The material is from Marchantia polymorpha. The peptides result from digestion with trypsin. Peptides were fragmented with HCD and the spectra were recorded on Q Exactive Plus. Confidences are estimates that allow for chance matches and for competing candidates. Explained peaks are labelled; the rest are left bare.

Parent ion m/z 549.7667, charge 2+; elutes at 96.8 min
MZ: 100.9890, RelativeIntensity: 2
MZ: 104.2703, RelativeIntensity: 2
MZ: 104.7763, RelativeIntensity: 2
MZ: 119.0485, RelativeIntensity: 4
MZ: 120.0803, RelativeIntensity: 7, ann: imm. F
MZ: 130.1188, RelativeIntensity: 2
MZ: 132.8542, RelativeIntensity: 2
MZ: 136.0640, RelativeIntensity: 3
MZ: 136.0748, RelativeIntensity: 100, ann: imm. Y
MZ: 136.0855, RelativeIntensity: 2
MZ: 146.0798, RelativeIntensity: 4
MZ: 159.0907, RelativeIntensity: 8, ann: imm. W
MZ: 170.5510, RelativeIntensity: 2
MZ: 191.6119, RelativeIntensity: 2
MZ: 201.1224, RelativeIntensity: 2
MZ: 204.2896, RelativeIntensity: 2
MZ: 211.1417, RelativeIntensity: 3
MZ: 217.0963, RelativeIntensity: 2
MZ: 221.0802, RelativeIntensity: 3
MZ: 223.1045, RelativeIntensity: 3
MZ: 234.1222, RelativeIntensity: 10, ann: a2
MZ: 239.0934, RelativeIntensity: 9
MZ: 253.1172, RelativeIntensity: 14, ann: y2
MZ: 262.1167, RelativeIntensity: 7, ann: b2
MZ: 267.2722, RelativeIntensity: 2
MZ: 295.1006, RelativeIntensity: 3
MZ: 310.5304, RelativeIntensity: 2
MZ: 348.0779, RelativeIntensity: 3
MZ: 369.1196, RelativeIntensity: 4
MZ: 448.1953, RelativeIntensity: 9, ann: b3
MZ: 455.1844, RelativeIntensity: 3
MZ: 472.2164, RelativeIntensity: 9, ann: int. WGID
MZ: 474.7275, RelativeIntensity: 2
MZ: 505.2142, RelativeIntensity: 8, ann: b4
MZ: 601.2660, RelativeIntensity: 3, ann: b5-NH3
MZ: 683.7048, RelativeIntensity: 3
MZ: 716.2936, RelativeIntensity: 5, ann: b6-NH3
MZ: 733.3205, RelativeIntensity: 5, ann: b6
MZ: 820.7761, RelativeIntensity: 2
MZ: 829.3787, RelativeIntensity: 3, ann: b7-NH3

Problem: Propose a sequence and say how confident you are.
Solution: NFWGIDLYA
Est. probability: 0.99

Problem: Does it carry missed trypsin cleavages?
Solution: Zero missed sites.